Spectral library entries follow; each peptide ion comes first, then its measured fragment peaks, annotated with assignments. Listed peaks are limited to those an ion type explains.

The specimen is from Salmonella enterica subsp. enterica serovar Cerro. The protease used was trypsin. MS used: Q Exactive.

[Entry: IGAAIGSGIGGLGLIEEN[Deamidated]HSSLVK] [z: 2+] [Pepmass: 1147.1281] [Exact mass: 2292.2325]
171.113 : 171 b2; 200.103 : 172 internal GAA; 240.134 : 81 internal IGS-H2O; 242.150 : 382 b3; 246.181 : 74 y2
258.145 : 51 internal IGS; 285.192 : 390 a4; 313.187 : 862 b4; 398.277 : 217 a5; 426.269 : 136 b5
446.295 : 98 y4; 533.334 : 156 y5; 599.350 : 90 a8; 609.333 : 210 b8-H2O; 627.348 : 195 b8
652.371 : 106 y6-H2O; 670.387 : 999 y6; 722.411 : 113 b9-H2O; 740.430 : 97 b9; 785.417 : 421 y7
854.461 : 89 b11; 914.464 : 222 y8; 949.542 : 96 b12-H2O; 1043.489 : 274 y9; 1138.596 : 200 prec-NH3^2
1156.586 : 191 y10; 1269.663 : 91 y11; 1308.671 : 136 y12-H2O; 1326.688 : 458 y12; 1439.760 : 110 y13
1479.766 : 91 y14-NH3; 1496.796 : 149 y14; 1497.790 : 157 y14 iso1; 1535.799 : 139 y15-H2O; 1536.813 : 163 y15-NH3
1553.815 : 648 y15; 1666.874 : 99 y16; 1723.934 : 241 y17; 1810.949 : 95 y18; 1849.975 : 84 y19-H2O
1850.959 : 112 y19-NH3; 1867.975 : 411 y19
$$$$
Confidence: secure